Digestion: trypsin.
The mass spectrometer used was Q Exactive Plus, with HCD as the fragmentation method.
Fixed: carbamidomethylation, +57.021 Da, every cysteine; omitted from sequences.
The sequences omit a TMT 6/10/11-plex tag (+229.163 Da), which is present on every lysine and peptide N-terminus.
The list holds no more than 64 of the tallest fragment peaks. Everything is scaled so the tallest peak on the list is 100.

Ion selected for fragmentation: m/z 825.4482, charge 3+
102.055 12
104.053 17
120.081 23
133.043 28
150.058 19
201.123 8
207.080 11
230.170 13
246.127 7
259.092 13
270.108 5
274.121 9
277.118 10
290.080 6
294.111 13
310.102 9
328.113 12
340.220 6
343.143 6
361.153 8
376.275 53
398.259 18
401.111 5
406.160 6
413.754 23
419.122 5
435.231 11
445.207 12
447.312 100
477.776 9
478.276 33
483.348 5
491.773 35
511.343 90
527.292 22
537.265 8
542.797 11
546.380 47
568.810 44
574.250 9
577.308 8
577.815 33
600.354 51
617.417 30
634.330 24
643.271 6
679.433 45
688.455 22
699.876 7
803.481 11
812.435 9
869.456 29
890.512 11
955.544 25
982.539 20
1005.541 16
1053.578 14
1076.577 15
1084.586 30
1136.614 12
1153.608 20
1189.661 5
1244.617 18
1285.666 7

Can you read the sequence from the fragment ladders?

Converting the precursor at m/z 825.4482 (3+) to neutral mass gives 2473.323 Da.

y ladder from the C-terminus, baseline water + proton = 19.018:
y1 376.275: +357.257 = K(+229.16)
y2 447.312: +71.037 = A
y3 546.380: +99.068 = V
y4 617.417: +71.037 = A
y5 688.455: +71.038 = A
y6 803.481: +115.026 = D
y7 890.512: +87.031 = S
y8 1005.541: +115.029 = D
y9 1076.577: +71.036 = A
y10 1189.661: +113.084 = L/I
The gap from the last y ion to the whole peptide (MH+) is 1284.67, which corresponds to a gap, not read here

b series, reading in from the N-terminus, initial value a proton (1.007):
b(n) 600.354: +599.347 = a gap, not read here
b(n) 812.435: +212.081 = a gap that fits D + P (order open)
b(n) 869.456: +57.021 = G
b(n) 982.539: +113.083 = L/I
b(n) 1053.578: +71.039 = A
b(n) 1285.666: +232.088 = a gap that fits M + T (order open)

Result: [599.347 Da][212.081 Da]GLA[232.088 Da]LADSDAAVAK, incomplete where a mass is shown. I and L are not distinguished.

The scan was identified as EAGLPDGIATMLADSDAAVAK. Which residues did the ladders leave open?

599.347: [+229.1629]-EAGL, 599.348 by calculation
212.081: PD, 212.080 by calculation
232.088: TM, 232.088 by calculation
Calculated mass 2473.314 Da; observed 2473.323 Da.

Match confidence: 99%
Peak identities: 102.055 imm E | 104.053 imm M | 230.170 tag ion | 270.108 int. PDG | 376.275 y1 | 447.312 y2 | 546.380 y3 | 600.354 b4 | 617.417 y4 | 688.455 y5 | 803.481 y6 | 812.435 b6 | 869.456 b7 | 890.512 y7 | 982.539 b8 | 1005.541 y8 | 1053.578 b9 | 1076.577 y9 | 1136.614 b10-H2O | 1189.661 y10 | 1285.666 b11